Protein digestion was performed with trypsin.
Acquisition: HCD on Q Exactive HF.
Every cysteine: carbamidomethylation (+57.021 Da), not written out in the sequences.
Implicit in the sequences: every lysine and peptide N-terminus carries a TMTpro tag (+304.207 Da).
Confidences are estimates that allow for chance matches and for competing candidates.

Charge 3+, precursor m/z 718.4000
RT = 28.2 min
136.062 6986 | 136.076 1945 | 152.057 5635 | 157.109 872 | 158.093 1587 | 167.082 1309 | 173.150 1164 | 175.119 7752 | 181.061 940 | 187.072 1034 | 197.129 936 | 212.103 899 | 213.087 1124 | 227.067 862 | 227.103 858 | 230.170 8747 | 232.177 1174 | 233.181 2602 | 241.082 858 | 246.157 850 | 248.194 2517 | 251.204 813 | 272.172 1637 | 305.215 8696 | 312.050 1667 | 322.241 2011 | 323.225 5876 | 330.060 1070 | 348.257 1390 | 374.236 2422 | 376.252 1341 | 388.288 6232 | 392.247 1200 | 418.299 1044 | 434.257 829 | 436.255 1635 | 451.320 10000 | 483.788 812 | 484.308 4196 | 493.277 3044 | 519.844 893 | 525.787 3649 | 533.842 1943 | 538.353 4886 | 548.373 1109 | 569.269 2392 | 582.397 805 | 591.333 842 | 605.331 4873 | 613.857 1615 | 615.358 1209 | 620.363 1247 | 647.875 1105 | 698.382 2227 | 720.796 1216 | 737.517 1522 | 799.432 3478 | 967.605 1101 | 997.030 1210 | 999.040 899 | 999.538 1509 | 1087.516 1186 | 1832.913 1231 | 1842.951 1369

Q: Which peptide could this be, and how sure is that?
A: KTEVCQTCSK (0.99)

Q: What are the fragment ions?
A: 305.215 is cleaved tag, 451.320 is y1, 484.308 is b3^2, 533.842 is b4^2, 538.353 is y2, 613.857 is b5^2, 698.382 is y3, 737.517 is b1, 799.432 is y4, 967.605 is b3, 1087.516 is y6

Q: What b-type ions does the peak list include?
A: b1, b3, b4 and b5.

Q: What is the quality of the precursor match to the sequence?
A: Theory gives m/z 718.4007; the error is then -0.9 ppm.